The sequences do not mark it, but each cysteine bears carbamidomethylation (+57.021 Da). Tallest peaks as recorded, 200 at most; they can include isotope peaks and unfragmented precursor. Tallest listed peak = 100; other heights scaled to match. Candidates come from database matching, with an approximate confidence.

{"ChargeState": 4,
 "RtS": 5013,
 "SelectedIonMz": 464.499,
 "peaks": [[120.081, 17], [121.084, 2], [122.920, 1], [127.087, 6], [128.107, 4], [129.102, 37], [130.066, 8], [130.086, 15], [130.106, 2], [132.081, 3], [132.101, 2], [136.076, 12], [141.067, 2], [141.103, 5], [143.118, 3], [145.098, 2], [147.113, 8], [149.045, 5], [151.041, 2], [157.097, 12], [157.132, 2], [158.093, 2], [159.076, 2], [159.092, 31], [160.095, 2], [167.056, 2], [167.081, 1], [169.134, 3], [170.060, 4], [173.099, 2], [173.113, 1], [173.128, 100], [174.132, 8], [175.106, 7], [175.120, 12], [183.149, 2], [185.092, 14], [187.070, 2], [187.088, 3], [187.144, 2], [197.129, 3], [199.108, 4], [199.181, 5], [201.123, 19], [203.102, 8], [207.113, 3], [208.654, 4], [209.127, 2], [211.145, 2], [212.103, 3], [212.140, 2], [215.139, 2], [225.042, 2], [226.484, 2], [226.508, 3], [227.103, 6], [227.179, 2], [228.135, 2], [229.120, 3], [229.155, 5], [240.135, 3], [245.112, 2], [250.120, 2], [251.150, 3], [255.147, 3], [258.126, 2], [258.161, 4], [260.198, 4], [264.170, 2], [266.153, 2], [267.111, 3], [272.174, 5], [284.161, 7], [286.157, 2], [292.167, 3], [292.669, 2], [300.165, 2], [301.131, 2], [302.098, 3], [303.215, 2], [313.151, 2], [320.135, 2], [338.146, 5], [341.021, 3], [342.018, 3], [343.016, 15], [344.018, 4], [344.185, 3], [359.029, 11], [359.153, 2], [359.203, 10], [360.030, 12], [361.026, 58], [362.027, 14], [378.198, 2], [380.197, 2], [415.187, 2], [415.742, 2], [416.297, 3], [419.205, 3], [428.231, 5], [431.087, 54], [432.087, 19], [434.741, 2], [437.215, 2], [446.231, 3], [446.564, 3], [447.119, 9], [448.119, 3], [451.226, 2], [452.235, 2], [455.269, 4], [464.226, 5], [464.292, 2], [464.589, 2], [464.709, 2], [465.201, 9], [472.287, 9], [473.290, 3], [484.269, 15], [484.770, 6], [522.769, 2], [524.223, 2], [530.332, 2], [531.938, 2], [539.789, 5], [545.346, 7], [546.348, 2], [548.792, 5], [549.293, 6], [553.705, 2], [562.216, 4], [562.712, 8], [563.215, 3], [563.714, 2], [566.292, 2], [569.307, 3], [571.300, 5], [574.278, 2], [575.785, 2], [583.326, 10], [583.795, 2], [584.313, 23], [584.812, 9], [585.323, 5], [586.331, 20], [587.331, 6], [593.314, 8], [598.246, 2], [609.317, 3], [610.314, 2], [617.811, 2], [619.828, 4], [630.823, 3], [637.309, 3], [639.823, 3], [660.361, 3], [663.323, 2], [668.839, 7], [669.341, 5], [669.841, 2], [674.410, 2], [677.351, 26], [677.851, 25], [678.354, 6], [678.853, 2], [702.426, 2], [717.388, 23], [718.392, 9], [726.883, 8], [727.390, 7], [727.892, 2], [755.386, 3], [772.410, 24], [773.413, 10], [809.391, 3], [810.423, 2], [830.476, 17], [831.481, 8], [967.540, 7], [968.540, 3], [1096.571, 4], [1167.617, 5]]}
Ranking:
1) SLTTVWAEHLGDELKR 0.99
PTMs: none
Monoisotopic mass: 1853.9636 Da
Bonds covered: 13 of 15
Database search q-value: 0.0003
Order taken from the database: S1-L2
Labelled peaks:
| m/z | ion |
|---|---|
| 173.13 | a2 |
| 159.09 | imm W |
| 677.35 | y11++ |
| 677.85 | y11++ isotope |
| 717.39 | y6 |
| 584.31 | y10++ |
| 201.12 | b2 |
| 830.48 | y7 |
| 484.27 | y8++ |
| 175.12 | y1 |
| 359.20 | y6++ |
| 718.39 | y6 isotope |
| 584.81 | y10++ isotope |
| 174.13 | a2 isotope |
| 831.48 | y7 isotope |
| 726.88 | y12++ |
| 545.35 | y4 |
| 284.16 | b3-H2O |
| 727.39 | y12++ isotope |
| 668.84 | y11-NH3++ |
| 967.54 | y8 |
| 549.29 | y9++ isotope |
| 678.35 | y11++ 2nd isotope |
| 484.77 | y8++ isotope |
| 548.79 | y9++ |
| 669.34 | y11-NH3++ isotope |
| 1167.62 | y10 |
| 338.15 | internal-AEH |
| 539.79 | y9-H2O++ |
| 1096.57 | y9 |
| 208.65 | y3++ |
| 660.36 | y5 |
| 302.10 | internal-GDE |
| 416.30 | y3 |
| 968.54 | y8 isotope |
| 437.22 | internal-EHLG |
| 380.20 | internal-EHL |
| 415.74 | y7++ |
| 320.14 | internal-AEH-H2O |
| 264.17 | y4-H2O++ |
| 303.22 | y2 |
| 524.22 | internal-WAEH |
| 669.84 | y11-NH3++ 2nd isotope |
| 727.89 | y12++ 2nd isotope |
| 546.35 | y4 isotope |
| 678.85 | y11++ 3rd isotope |
| 158.09 | y1-NH3 |
| 415.19 | internal-LGDE |
| 160.10 | imm W isotope |

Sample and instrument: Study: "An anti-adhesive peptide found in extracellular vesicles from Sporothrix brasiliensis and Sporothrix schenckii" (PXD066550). Source organism: Sporothrix sp. Digest: trypsin. Setup: Orbitrap Exploris 480, HCD.